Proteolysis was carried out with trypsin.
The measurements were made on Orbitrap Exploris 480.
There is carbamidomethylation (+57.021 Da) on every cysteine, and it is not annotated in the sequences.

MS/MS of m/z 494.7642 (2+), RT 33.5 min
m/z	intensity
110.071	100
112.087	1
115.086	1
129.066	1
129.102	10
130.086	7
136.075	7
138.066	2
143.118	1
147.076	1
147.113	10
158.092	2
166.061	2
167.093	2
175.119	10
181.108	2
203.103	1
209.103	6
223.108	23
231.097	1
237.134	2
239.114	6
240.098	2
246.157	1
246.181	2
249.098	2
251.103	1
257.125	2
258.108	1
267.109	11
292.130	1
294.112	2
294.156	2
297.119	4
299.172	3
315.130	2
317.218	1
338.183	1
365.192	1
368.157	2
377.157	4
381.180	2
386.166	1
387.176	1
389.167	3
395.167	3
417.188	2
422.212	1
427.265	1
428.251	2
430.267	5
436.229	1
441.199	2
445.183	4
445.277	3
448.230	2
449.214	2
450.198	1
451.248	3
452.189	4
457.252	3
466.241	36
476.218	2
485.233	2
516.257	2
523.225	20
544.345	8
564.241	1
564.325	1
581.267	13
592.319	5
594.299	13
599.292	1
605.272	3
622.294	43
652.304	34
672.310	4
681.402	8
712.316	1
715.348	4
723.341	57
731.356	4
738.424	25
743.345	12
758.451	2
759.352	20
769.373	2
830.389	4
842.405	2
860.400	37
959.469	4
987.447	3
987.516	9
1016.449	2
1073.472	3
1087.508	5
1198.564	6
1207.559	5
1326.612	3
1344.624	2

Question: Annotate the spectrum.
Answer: 147.113: y1 | 246.181: y2 | 317.218: y3 | 445.277: y4 | 544.345: y5 | 681.402: y6 | 738.424: y7 | 451.248: y8 2+ | 251.103: b2 | 445.183: b4 | 672.310: b6 | 743.345: b7 | 129.102: y1-H2O | 130.086: y1-NH3 | 427.265: y4-H2O | 428.251: y4-NH3 | 223.108: a2 | 417.188: a4 | 715.348: a7 | 294.156: int GHV | 299.172: int VQA | 365.192: int HVQ | 422.212: int GHVQ | 436.229: int HVQA | 110.071: immonium H | 136.075: immonium Y

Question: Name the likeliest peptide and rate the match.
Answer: SYGHVQAVK
Confidence in the match: secure, 99%
Probable second peptide in the scan: HEQGAVHAADGYAR (3+), giving 175.119: y1 | 246.157: y2 | 267.109: b2 | 395.167: b3 | 452.189: b4 | 466.241: y4 | 523.225: b5 | 581.267: y5 | 622.294: b6 | 652.304: y6 | 723.341: y7 | 759.352: b7 | 830.389: b8 | 860.400: y8 | 959.469: y9 | 1016.449: b10 | 1073.472: b11 | 1344.624: y13